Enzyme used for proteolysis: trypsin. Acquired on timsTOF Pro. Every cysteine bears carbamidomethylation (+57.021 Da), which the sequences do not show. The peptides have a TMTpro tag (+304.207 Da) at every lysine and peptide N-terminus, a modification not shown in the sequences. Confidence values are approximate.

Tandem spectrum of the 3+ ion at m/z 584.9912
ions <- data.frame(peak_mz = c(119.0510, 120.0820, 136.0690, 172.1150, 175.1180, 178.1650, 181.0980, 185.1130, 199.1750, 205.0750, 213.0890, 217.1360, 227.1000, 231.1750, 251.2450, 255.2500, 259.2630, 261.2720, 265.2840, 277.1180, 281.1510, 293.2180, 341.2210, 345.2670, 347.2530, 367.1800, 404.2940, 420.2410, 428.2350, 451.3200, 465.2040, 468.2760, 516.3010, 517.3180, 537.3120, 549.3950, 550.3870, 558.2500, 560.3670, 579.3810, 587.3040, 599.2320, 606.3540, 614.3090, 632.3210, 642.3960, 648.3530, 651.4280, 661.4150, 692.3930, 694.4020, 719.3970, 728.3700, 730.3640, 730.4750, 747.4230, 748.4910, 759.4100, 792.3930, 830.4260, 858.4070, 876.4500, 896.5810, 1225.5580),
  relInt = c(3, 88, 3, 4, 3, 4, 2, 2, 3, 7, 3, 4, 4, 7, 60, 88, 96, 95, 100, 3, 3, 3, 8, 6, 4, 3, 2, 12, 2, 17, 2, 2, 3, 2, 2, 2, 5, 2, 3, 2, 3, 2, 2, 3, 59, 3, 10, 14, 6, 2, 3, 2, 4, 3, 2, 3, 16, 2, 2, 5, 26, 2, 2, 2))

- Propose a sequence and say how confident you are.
  DPDPEFPTVK
Reliability: 99%

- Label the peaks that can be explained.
  120.0820	F immonium
420.2410	b1
451.3200	y1
550.3870	y2
614.3090	b3-H2O
632.3210	b3
651.4280	y3
730.4750	y4-H2O
748.4910	y4
830.4260	a5
858.4070	b5

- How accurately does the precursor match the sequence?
  Since the calculated m/z is 584.9936, the error works out to -4.2 ppm.